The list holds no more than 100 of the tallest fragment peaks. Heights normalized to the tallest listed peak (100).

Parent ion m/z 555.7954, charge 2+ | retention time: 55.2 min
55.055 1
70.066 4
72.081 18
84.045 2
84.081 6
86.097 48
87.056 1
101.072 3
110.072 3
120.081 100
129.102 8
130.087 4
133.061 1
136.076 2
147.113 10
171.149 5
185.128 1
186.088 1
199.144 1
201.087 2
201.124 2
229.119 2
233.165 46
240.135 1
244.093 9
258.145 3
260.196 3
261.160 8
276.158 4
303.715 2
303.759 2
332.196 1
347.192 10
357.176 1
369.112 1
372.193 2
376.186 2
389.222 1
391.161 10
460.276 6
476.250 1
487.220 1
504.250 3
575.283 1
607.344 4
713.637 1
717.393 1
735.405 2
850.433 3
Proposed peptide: FLDQFLAEK, 99%
PTMs: none; Molecular formula: C53H79N11O15; Calculated mass: 1109.5757 Da; Precursor mass error: +0.5 ppm; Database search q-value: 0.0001; Protein's organism: Fructobacillus tropaeoli
Fragment ions: imm(E-H2O) 84.045, imm(K-NH3) 84.081, imm(L/I) 86.097, imm(Q) 101.072, imm(F) 120.081, y1-H2O 129.102, y1-NH3 130.087, y1 147.113, LA internal 185.128, AE internal 201.087, LD-CO internal 201.124, LD internal 229.119, a2 233.165, DQ internal 244.093, y2-H2O 258.145, b2 261.160, y2 276.158, FLA internal 332.196, y3 347.192, LDQ internal 357.176, b3 376.186, DQF internal 391.161, y4 460.276, a4 476.250, b4-NH3 487.220, b4 504.250, y5 607.344, y6-H2O 717.393, y6 735.405, y7 850.433

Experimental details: Material from Fructobacillus tropaeoli was analysed. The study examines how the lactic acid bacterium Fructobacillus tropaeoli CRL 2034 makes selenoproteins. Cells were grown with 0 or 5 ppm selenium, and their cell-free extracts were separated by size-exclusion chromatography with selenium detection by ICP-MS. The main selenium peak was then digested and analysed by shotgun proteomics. Recorded for this sample: strain: CRL 2034; material: cell-free extract; medium: MRSf; time: 24 h growth; extract: size-exclusion chromatography selenium peak fraction, trypsin digest. Proteolysis was carried out with trypsin. These are HCD spectra acquired on Q Exactive HF.